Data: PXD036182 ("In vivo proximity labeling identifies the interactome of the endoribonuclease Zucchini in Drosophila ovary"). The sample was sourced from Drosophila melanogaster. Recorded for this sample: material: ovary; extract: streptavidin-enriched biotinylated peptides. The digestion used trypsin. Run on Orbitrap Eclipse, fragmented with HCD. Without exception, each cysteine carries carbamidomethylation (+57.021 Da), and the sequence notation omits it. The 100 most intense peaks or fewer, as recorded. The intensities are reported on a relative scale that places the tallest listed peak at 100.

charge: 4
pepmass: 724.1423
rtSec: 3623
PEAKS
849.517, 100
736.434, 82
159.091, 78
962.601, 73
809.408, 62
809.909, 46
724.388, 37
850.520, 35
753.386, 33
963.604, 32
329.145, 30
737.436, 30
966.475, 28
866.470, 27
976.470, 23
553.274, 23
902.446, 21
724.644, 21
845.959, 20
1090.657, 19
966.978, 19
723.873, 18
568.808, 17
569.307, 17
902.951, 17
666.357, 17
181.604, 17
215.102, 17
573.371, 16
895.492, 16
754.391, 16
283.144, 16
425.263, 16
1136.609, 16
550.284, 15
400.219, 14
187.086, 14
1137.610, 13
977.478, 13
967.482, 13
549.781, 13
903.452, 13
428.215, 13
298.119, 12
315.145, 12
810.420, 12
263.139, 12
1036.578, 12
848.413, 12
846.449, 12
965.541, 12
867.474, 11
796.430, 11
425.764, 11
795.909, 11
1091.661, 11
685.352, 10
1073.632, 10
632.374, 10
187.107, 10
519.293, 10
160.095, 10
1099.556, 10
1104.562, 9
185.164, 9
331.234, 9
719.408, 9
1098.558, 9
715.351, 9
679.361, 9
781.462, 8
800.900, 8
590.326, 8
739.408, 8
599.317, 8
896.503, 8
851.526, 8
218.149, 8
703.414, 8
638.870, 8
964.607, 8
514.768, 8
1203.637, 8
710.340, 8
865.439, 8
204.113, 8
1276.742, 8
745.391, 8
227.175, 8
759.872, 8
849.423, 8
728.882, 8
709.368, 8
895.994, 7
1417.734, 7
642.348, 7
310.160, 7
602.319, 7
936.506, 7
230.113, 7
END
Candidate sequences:
- VDNVKEYQKVVDAEWQILYNKLAK 99%
Modified residues: none; Molecular formula: C133H209N33O39; Calculated mass: 2892.5385 Da; Bond coverage: 18 of 23; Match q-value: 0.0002; From protein: T-complex protein 1 subunit eta (CCT7, Q9VHL2); Taxon: Drosophila melanogaster
Ions assigned: 159.091 (immonium W) | 160.095 (immonium W iso1) | 187.107 (a2) | 215.102 (b2) | 218.149 (y2) | 227.175 (int. IL) | 315.145 (int. WQ) | 329.145 (b3) | 331.234 (y3) | 400.219 (a4) | 425.263 (y7(2+)) | 425.764 (y7(2+) iso1) | 428.215 (b4) | 519.293 (int. YQKV) | 573.371 (y5) | 602.319 (b10(2+)) | 638.870 (y10(2+)) | 685.352 (b6) | 709.368 (b12(2+)) | 719.408 (y6-17) | 736.434 (y6) | 737.436 (y6 iso1) | 796.430 (y13(2+)) | 800.900 (b14-17(2+)) | 809.408 (b14(2+)) | 809.909 (b14(2+) iso1) | 845.959 (y14(2+)) | 848.413 (b7) | 849.423 (b7 iso1) | 849.517 (y7) | 850.520 (y7 iso1) | 851.526 (y7 iso2) | 895.492 (y15(2+)) | 895.994 (y15(2+) iso1) | 896.503 (y15(2+) iso2) | 902.446 (b15(2+)) | 902.951 (b15(2+) iso1) | 903.452 (b15(2+) iso2) | 962.601 (y8) | 963.604 (y8 iso1) | 964.607 (y8 iso2) | 966.475 (b16(2+)) | 966.978 (b16(2+) iso1) | 967.482 (b16(2+) iso2) | 976.470 (b8) | 977.478 (b8 iso1) | 1073.632 (y9-17) | 1090.657 (y9) | 1091.661 (y9 iso1) | 1104.562 (b9) | 1203.637 (b10) | 1276.742 (y10) | 1417.734 (b12)